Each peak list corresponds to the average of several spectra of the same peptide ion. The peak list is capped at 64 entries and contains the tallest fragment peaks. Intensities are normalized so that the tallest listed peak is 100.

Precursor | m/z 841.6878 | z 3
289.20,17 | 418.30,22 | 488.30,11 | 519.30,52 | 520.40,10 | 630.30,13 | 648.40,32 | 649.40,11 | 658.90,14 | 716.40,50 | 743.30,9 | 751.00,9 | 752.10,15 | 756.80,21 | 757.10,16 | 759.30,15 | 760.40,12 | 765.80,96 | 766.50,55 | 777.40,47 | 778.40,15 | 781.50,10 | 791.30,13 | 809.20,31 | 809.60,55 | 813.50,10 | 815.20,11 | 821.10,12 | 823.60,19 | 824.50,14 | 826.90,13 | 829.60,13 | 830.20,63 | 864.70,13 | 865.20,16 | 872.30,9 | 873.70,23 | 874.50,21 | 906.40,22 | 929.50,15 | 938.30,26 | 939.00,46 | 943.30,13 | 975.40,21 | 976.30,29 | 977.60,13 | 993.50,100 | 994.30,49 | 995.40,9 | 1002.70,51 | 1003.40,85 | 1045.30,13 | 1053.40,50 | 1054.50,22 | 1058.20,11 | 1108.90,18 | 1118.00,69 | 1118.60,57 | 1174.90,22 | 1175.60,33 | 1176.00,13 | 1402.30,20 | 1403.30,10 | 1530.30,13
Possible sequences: {"KVEEEQEADEEDVSEEETENR": "99%"}
Intensity explained: 52% | Stretches of unproven order: K1-Q6, E7-A8, D9-E11
What each peak is: 289.20 y2, 418.30 y3, 519.30 y4, 648.40 y5, 777.40 y6, 906.40 y7, 993.50 y8, 791.30 y13²⁺, 743.30 b6, 658.90 b11²⁺, 716.40 b12²⁺, 765.80 b13²⁺, 809.60 b14²⁺, 938.30 b16²⁺, 1003.40 b17²⁺, 1053.40 b18²⁺, 1118.00 b19²⁺, 1174.90 b20²⁺, 630.30 y5-H2O, 759.30 y6-H2O, 975.40 y8-H2O, 757.10 b13-H2O²⁺, 929.50 b16-H2O²⁺, 520.40 y4+i, 649.40 y5+i, 778.40 y6+i

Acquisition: The sample derives from Rattus norvegicus. Dissociation method: CID. Fragment m/z values are accurate only to about 0.5.